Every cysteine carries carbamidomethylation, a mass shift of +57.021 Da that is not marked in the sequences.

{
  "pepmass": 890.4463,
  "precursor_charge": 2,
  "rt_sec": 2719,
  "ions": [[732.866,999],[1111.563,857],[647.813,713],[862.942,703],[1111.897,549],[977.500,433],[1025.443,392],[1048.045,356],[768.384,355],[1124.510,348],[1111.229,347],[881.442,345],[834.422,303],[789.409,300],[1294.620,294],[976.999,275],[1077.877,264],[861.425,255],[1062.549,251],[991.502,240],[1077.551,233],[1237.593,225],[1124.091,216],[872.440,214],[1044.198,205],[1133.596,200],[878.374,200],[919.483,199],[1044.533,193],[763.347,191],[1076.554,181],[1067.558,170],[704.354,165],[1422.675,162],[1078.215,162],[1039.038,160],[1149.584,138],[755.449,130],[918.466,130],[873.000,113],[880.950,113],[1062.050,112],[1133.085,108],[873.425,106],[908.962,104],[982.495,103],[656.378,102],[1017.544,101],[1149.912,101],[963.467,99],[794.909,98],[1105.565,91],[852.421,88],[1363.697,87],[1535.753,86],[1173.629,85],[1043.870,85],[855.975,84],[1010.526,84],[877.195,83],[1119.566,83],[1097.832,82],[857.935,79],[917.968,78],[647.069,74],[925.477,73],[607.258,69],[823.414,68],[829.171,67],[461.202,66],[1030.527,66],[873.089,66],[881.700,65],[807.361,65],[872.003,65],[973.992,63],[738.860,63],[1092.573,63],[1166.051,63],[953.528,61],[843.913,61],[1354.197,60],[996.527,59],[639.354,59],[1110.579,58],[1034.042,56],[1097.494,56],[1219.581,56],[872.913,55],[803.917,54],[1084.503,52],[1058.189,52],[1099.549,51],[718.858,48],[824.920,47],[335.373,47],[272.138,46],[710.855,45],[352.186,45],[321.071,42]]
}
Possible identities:
1. IMIGQIVFDGVDDTEK (99%)
PTMs: none
Chemical formula: C78H126N18O27S
Precursor mass error: +1.1 ppm
Share of listed intensity explained: 18%
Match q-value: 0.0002
Precursor neutral mass: 1778.878 Da
What each peak is:
y9	1025.443
y14(2+)	768.384
y10	1124.510
parent-H2O(2+)	881.442
y11	1237.593
y8	878.374
y7	763.347
y13	1422.675
b7	755.449
b6	656.378
b9	1017.544
y14	1535.753
b11	1173.629
y5	607.258
b6-NH3	639.354
y11-H2O	1219.581

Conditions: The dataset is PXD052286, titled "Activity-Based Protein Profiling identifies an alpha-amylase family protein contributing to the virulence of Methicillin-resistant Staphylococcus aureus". Organism: Staphylococcus aureus. Sample details: strain: USA300 JE2; material: cells; medium: tryptic soy agar with 100 mM MgCl2; time: 24 h growth; extract: streptavidin enrichment of probe-labelled proteins. Protease used: trypsin. Run on LTQ Orbitrap, fragmented with CID.